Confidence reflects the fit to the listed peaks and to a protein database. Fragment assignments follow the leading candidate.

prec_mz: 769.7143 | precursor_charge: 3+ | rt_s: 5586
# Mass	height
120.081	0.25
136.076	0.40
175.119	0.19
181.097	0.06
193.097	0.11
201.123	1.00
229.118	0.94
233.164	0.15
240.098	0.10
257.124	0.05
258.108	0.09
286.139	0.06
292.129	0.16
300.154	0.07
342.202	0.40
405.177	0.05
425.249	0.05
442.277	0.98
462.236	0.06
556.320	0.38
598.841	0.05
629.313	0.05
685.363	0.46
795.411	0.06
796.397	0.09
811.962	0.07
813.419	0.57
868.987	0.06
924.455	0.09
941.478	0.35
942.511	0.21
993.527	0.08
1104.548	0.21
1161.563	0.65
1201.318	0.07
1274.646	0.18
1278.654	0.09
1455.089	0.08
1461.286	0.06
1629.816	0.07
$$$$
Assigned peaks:
m/z 120.081: immonium F
m/z 136.076: immonium Y
m/z 175.119: y1
m/z 201.123: a2
m/z 229.118: b2
m/z 240.098: int. EQ-H2O
m/z 257.124: int. QQ
m/z 258.108: int. EQ
m/z 292.129: int. YQ
m/z 300.154: int. LAD
m/z 342.202: b3
m/z 405.177: int. FEQ
m/z 425.249: y4-NH3
m/z 442.277: y4
m/z 462.236: y8-H2O++
m/z 556.320: y5
m/z 629.313: b6
m/z 685.363: y6
m/z 795.411: y7-H2O
m/z 796.397: y7-NH3
m/z 813.419: y7
m/z 924.455: y8-NH3
m/z 941.478: y8
m/z 1104.548: y9
m/z 1161.563: y10
m/z 1274.646: y11
Peptide call: DLLADTFEQIGYQQENPGLR
P(correct): 0.99
PTMs: none | Formula: C101H155N27O35 | Backbone bonds with an ion: 12 of 19 | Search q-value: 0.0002 | Order taken from the database: D1-L2, A4-T6, F7-Q9, P17-L19

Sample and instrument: Sample origin: Candidatus Thiodictyon syntrophicum str. Cad16. Conditions of this sample: strain: Cad16T; genome: GCA_002813775.1; material: cells from in situ dialysis bag culture; medium: autotrophic Pfennig's medium II; setting: Lake Cadagno chemocline, in situ. The digest was prepared with trypsin. Spectra from Q Exactive, fragmentation method HCD.